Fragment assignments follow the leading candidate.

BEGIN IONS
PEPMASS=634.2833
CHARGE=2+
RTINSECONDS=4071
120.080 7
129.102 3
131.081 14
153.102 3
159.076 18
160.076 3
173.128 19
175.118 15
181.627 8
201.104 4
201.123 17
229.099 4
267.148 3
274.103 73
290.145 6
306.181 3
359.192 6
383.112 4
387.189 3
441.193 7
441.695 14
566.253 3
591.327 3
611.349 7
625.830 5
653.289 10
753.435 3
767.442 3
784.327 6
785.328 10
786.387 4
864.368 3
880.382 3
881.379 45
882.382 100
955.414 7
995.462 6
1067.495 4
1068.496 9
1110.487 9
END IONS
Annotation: 120.080 imm. F; 131.081 a2; 159.076 b2; 175.118 y1; 201.104 internal PM-CO; 229.099 internal PM; 274.103 b3; 290.145 y2; 359.192 a4; 387.189 b4; 441.193 y7^2; 566.253 y4; 653.289 y5; 784.327 y6; 881.379 y7
Proposed peptides:
* SADLPMSFEDR	0.99
Formula: C53H82N14O20S
Theoretical neutral mass: 1266.5551 Da
Error: -2.4 ppm
Intensity explained: 46%
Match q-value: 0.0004
Measured neutral mass: 1266.552 Da
Peptide ends: one end was not made by the enzyme

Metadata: Organism: Arabidopsis thaliana. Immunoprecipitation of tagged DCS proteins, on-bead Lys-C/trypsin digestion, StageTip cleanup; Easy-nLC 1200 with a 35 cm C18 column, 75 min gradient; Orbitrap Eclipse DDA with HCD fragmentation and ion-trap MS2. Protease for the digest: trypsin. For these spectra the fragmentation method was HCD.